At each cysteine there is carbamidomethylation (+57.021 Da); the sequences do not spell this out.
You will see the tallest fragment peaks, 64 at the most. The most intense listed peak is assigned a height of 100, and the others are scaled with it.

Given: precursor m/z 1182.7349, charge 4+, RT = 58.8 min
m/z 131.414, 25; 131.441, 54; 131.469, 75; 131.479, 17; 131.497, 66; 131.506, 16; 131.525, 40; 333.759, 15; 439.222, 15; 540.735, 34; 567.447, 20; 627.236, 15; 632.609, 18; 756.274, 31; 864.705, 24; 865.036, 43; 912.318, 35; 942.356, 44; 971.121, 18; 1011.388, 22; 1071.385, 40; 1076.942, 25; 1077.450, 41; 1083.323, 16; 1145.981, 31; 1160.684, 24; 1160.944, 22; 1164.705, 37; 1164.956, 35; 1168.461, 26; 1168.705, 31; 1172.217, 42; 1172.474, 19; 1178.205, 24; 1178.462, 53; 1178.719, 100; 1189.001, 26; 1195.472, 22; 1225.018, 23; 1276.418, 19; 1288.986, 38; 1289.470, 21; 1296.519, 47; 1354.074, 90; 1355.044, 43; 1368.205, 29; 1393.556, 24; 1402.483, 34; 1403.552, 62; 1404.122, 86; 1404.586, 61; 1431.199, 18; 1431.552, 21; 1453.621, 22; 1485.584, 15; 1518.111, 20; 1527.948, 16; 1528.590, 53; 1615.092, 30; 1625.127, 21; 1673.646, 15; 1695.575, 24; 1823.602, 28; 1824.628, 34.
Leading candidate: (-17.03)-QRDEDEWESDEYEEVVDGSASHPIEEDSVSTDFQNHDYEK
Probability: 0.90
Modifications: cyclisation to pyroglutamate on the N-terminus
Formula: C199H279N51O84
Calculated mass: 4726.9128 Da
Error: -0.5 ppm
Matched intensity: 36%
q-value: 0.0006
Residues the ladder does not order: Q1-D5, S9-E11, Y12-E14, G18-A20, S21-H22, P23-I24, E25-S30, F33-D37, Y38-E39
Identified fragments: y3 (439.222), y8++ (540.735), y9 (1195.472), y10 (1296.519), y18++ (1076.942), y20++ (1189.001), y23+++ (864.705), y24++ (1354.074), b5 (627.236), b6 (756.274), b7 (942.356), b8 (1071.385), b11 (1402.483), b14 (1823.602), b14++ (912.318), b16++ (1011.388), b24++ (1393.556), b31+++ (1178.462), b39+++ (1527.948), b28-NH3++ (1615.092), precursor-H2O++++ (1178.205), y23+++ 13C (865.036), y18++ 13C (1077.450)

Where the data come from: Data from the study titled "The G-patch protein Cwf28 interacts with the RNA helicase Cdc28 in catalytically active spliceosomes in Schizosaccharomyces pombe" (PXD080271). The sample derives from Schizosaccharomyces pombe. Tandem affinity purification of Cwf28-TAP complexes; DTT reduction, iodoacetamide alkylation, overnight trypsin digestion, C18 microtip cleanup; nanoLC C18 60-min gradient on Orbitrap Elite, DDA Top15 HCD; technical duplicates; MaxQuant iBAQ. Recorded for this sample: strain: h- cwf28-TAP::KanMX4; genotype: Cwf28 C-terminally TAP-tagged; material: tandem affinity purification eluate from cells; treatment: bait: Cwf28-TAP; medium: YE + 5S, 32 °C; extract: tandem affinity purification, tryptic digest. Proteins were digested with trypsin. Acquired on LTQ Orbitrap Elite with HCD.